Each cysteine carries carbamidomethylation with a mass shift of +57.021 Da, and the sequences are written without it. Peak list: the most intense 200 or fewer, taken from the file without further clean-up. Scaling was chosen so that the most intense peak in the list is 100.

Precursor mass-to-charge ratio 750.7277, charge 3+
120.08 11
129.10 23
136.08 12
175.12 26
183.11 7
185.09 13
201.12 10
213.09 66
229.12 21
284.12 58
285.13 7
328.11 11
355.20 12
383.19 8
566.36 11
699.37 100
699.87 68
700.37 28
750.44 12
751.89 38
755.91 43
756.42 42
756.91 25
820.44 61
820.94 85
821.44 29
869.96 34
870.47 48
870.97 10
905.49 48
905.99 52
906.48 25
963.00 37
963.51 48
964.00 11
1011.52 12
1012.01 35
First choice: IDPDAVELPAWYRPNPGLAR
Estimated confidence: good, 90%
Bonds covered: 8 of 19 | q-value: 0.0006 | Precursor neutral mass: 2249.161 Da | Order taken from the database: I1-D2, P9-A19
Annotation:
m/z 136.08: Y immonium
m/z 175.12: y1
m/z 185.09: internal DP-CO
m/z 201.12: a2
m/z 213.09: internal DP
m/z 229.12: b2
m/z 284.12: internal PDA
m/z 285.13: internal PDA+i
m/z 328.11: internal DPD
m/z 383.19: internal PDAV
m/z 699.37: y12^2
m/z 699.87: y12^2+i
m/z 700.37: y12^2+2i
m/z 755.91: y13^2
m/z 820.44: y14^2
m/z 820.94: y14^2+i
m/z 821.44: y14^2+2i
m/z 869.96: y15^2
m/z 905.49: y16^2
m/z 905.99: y16^2+i
m/z 963.00: y17^2
m/z 963.51: y17^2+i
m/z 1011.52: y18^2

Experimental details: Digestion enzyme: trypsin. Setup: orbitrap, HCD.